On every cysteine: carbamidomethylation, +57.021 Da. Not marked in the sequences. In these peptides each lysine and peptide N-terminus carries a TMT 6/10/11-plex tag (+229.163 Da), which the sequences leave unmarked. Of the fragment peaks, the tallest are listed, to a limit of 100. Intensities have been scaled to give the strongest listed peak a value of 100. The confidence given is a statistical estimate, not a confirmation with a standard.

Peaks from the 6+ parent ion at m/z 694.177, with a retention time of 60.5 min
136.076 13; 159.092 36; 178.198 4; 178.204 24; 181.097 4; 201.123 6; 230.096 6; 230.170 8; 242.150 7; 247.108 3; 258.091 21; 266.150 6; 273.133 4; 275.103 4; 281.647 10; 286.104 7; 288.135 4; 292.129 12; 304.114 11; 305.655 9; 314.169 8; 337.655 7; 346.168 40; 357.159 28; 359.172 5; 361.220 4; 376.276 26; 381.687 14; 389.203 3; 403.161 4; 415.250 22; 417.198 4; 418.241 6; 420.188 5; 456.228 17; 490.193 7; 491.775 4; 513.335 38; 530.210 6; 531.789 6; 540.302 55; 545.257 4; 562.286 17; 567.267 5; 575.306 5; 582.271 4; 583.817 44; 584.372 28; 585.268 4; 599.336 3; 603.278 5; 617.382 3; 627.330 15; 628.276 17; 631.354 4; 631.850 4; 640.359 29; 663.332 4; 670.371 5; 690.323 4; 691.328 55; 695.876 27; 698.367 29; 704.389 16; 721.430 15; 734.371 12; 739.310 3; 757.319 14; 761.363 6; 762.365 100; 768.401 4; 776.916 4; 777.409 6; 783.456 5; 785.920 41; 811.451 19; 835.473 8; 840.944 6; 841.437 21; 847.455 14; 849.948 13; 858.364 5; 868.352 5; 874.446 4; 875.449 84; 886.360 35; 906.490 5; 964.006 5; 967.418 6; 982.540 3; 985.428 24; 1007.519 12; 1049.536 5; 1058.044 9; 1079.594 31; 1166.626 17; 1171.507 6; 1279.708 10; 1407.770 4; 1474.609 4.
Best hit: GQM[+15.9949]EAIPCVVGDEEVWTSDIQYQLSPFNHAHK - almost certain, 99%
Modified residues: oxidation on M3 | Explained intensity: 79% | Cleavages seen: 21 of 31 | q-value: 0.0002 | Precursor neutral mass: 4159.018 Da | Residues the ladder does not order: G1-Q2, P7-W16
Fragment assignments: y1 (376.28); y2 (513.34); y3 (584.37); y4 (721.43); y4++ (361.22); y5 (835.47); y5++ (418.24); y6 (982.54); y6++ (491.78); y7 (1079.59); y7++ (540.30); y8 (1166.63); y8++ (583.82); y9 (1279.71); y9++ (640.36); y10 (1407.77); y10++ (704.39); y11++ (785.92); y12++ (849.95); y13++ (906.49); y14++ (964.01); y15++ (1007.52); y16++ (1058.04); b2 (415.25); b3 (562.29); b4 (691.33); b5 (762.37); b6 (875.45); y7-NH3++ (531.79); y8-NH3++ (575.31); y9-H2O++ (631.35); y9-NH3++ (631.85); y10-NH3++ (695.88); y11-H2O++ (776.92); y11-NH3++ (777.41); y12-H2O++ (840.94); y12-NH3++ (841.44); y16-NH3++ (1049.54); b3-NH3 (545.26); b4-CH4SO (627.33); b5-CH4SO (698.37); b6-CH4SO (811.45); a4 (663.33); a5 (734.37); a6 (847.46); LS internal (201.12); PC-CO internal (230.10); IQ internal (242.15); PC internal (258.09); TSD-H2O internal (286.10); WT internal (288.14); QY internal (292.13); TSD internal (304.11); EAI internal (314.17); PCV internal (357.16); CVV internal (359.17); TSDI internal (417.20); QYQ internal (420.19); PCVV internal (456.23); WTSD internal (490.19); PFNHA internal (567.27); PCVVGD internal (628.28); imm(Y) (136.08); imm(W) (159.09); tag ion (230.17)

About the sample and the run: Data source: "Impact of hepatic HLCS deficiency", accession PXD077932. The sample was taken from Mus musculus. Experimental condition: run type: fraction series; material: liver; genotype: Hlcs floxed; time: 24 h fasted; tmt mix: eGFP-injected control and iCre-injected Hlcs liver knockout; fraction: 1. Cleavage enzyme: trypsin. The instrument was Orbitrap Fusion Lumos, and the fragmentation method was HCD.